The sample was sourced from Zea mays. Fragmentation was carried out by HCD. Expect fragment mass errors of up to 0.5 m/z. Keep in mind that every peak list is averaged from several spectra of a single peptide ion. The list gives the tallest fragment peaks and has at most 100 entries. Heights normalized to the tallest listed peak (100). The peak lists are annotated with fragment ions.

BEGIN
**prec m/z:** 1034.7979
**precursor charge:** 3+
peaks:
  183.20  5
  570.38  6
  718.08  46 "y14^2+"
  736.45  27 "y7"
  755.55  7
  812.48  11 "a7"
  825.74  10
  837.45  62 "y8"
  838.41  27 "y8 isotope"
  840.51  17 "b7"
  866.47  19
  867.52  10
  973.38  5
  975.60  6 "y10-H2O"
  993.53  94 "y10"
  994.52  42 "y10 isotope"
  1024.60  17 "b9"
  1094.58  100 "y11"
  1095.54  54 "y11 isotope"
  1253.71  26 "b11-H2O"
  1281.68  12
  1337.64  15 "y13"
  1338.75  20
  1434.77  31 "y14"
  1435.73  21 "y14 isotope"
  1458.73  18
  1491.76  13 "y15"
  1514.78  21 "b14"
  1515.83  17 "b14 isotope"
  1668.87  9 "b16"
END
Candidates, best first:
  INWSTTHLAC[+57.0215]SADGPGPGWTGVTC[+57.0215]SADGAR - very likely, 90%
Calculated mass: 3101.3720 Da
Cleavages seen: 10 of 29